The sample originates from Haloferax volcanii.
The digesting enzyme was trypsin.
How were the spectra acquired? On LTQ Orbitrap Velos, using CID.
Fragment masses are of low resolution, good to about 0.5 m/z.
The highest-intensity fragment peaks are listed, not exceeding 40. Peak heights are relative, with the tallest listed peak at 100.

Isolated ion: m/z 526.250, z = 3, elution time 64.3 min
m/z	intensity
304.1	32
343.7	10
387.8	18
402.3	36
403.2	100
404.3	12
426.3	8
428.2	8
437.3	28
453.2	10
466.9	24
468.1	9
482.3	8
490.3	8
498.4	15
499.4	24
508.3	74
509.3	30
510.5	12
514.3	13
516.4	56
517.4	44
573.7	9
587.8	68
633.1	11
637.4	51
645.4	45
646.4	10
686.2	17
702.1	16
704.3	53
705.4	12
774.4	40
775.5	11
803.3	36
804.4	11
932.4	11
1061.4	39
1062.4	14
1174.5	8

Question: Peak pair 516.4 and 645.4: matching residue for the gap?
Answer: Gap of 129.0 observed, consistent with residue mass 129.0 for glutamate (E).

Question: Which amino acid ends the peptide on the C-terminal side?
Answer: Arginine, written R.

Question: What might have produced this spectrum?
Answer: TDDAETAVEEIVER
Assignment confidence: confident
Could also be: none found

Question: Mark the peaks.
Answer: y2+ or a3+ at 304.1 | b7-H2O++ at 343.7 | y6++ at 387.8 | b8++ at 402.3 | y3+ at 403.2 | y3+ iso1 at 404.3 | y7-H2O++ at 428.2 | y7++ at 437.3 | b9++ at 466.9 | y9-H2O++ or b5-H2O+ at 514.3 | y4+ at 516.4 | y10++ or b11++ at 587.8 | b6+ at 633.1 | b12++ at 637.4 | y5+ at 645.4 | y5+ iso1 at 646.4 | b7-H2O+ at 686.2 | b13++ at 702.1 | b7+ at 704.3 | b7+ iso1 at 705.4 | y6+ at 774.4 | y6+ iso1 at 775.5 | b8+ at 803.3 | b8+ iso1 at 804.4 | b9+ at 932.4 | b10+ at 1061.4 | b10+ iso1 at 1062.4 | b11+ at 1174.5

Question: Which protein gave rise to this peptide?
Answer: TATA-box-binding protein 2 (tbp2, D4H071), residues 165 to 178.

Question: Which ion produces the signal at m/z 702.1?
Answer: At m/z 702.1: b13++, corresponding to the first 13 residues (TDDAETAVEEIVE), charge 2+.

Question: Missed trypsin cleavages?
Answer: Missed sites: 0.

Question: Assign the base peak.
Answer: The ion y3+ accounts for m/z 403.2: the last 3 residues (VER), charge 1+.